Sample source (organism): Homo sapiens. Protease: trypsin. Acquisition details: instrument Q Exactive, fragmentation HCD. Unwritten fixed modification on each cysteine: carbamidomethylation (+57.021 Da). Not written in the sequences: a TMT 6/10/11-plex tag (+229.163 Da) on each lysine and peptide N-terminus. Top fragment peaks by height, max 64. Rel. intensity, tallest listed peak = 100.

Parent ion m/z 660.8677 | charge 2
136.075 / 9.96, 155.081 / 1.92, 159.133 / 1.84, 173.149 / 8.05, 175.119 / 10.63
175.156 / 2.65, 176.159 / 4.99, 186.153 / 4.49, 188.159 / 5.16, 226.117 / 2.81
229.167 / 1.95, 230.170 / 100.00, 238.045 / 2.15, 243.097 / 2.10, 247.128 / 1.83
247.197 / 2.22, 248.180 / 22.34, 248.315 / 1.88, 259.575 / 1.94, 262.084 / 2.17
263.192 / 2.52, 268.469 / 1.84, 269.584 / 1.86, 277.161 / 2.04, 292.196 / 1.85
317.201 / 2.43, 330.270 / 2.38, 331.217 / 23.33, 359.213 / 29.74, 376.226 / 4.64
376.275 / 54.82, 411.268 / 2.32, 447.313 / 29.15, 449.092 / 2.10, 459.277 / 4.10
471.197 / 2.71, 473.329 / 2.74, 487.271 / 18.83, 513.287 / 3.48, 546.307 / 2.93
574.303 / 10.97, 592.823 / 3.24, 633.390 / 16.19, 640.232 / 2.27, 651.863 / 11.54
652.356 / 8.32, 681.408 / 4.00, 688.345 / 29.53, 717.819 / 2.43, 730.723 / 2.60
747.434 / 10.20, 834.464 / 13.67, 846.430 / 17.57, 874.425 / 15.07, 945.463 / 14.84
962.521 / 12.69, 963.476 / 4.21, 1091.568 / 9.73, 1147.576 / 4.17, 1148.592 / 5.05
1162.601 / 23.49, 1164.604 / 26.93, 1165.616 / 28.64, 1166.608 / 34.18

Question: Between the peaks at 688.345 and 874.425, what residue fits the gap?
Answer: It works out to 186.080, which fits tryptophan (W) (residue mass 186.079).

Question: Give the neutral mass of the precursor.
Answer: The neutral mass is 1319.721 Da, from (m/z − 1.00728) × 2.

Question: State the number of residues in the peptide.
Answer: Residues: 7.

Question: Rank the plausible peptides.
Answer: EQSNWAK - 0.99

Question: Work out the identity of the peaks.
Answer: y1 = 376.28; y2 = 447.31; y3 = 633.39; y4 = 747.43; y5 = 834.46; y6 = 962.52; b1 = 359.21; b2 = 487.27; b3 = 574.30; b4 = 688.35; b5 = 874.43; b6 = 945.46; a1 = 331.22; a2 = 459.28; a3 = 546.31; a5 = 846.43; precursor-H2O 2+ = 651.86; precursor-NH3 2+ = 652.36; cleaved tag = 230.17

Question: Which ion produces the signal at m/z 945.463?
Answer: Identity of m/z 945.463: b6 - the first 6 residues (EQSNWA), charge 1+.

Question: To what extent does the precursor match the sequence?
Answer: Calculated m/z 660.8692 implies an error of -2.3 ppm.

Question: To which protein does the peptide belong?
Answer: 5'-3' exoribonuclease 1 (XRN1, Q8IZH2), residues 766 to 772.